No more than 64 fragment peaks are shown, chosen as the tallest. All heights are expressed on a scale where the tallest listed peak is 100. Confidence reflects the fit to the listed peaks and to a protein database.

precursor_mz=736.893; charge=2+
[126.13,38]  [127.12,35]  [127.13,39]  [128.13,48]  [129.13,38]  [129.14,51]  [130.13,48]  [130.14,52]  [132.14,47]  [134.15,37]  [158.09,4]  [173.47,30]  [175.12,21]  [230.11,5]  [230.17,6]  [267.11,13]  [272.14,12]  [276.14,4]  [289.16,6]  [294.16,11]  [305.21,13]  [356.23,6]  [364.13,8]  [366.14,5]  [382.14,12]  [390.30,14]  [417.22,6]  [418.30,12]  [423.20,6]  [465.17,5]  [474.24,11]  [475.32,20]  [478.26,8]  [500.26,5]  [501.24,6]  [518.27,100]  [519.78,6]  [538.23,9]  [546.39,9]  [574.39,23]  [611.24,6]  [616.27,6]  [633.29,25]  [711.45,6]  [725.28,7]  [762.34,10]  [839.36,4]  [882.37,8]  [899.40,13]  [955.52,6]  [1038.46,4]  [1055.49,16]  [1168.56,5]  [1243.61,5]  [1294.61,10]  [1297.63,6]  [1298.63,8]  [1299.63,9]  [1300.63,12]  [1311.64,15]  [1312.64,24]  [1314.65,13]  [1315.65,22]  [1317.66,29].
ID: (+304.21)-LGVHEDTQNR - 99%
Mods: an iTRAQ 8-plex tag on the N-terminus
Elemental formula: C54[13C]7H101N20[15N]O21
Calculated monoisotopic mass: 1471.7686 Da
Matched intensity: 36%
Bond coverage: 9 of 9
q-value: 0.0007
Neutral mass: 1471.771 Da
Residues whose order the peaks leave open: none
Matched peaks:
- 158.09: y1-NH3
- 175.12: y1
- 272.14: y2-NH3
- 289.16: y2
- 294.16: int(GVH)
- 305.21: tag ion
- 364.13: int(HED-H2O)
- 382.14: int(HED)
- 390.30: a1
- 417.22: y3
- 418.30: b1
- 423.20: int(GVHE)
- 475.32: b2
- 478.26: b6++
- 500.26: y4-H2O
- 501.24: y4-NH3
- 518.27: y4
- 519.78: b7-H2O++
- 546.39: a3
- 574.39: b3
- 616.27: y5-NH3
- 633.29: y5
- 711.45: b4
- 762.34: y6
- 882.37: y7-NH3
- 899.40: y7
- 955.52: b6
- 1038.46: y9-NH3
- 1055.49: y9

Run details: Sample source (organism): Saccharomyces cerevisiae. Digest: trypsin. Fragmented using HCD.